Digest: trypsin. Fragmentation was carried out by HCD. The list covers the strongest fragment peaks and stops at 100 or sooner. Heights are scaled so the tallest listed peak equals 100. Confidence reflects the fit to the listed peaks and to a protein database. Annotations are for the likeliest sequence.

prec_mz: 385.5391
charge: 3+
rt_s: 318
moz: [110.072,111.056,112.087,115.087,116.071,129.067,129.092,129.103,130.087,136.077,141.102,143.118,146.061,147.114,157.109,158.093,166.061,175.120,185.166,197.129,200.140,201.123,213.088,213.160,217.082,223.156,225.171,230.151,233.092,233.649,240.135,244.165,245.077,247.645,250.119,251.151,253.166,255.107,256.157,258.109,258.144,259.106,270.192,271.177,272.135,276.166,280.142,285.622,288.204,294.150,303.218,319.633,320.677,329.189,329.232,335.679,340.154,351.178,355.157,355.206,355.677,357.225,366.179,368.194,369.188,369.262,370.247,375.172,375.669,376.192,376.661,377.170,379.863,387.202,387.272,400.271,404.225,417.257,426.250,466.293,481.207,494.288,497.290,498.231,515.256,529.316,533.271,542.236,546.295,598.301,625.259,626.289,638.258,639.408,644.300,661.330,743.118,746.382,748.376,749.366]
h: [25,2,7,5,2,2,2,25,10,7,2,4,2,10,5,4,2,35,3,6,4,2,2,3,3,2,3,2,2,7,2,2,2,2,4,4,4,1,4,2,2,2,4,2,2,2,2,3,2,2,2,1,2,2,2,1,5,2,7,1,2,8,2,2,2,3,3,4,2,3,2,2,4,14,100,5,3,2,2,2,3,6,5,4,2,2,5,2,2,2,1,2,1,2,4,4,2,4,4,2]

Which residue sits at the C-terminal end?
The residue is arginine (R).

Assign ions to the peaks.
- 175.120: y_1+
- 276.166: y_2+
- 404.225: y_3+
- 533.271: y_4+
- 661.330: y_5+
- 270.192: b_2+
- 357.225: b_3+
- 494.288: b_4+
- 247.645: b_4++
- 376.192: b_6++
- 157.109: y_1-H2O+
- 158.093: y_1-NH3+
- 387.202: y_3-NH3+
- 515.256: y_4-H2O+
- 644.300: y_5-NH3+
- 253.166: b_2-NH3+
- 329.232: a_3+
- 379.863: precursor-NH3+++
- 110.072: H immonium
- 112.087: R-NH3 immonium

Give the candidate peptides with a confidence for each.
RISHQEQTR
ID confidence: 99%
Alternative assignments: none in contention

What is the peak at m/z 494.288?
What appears at m/z 494.288 is b_4+, namely the first 4 residues (RISH), charge 1+.

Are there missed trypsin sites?
1 left uncut: after R1.

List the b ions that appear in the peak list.
b2, b3, b4 and b6.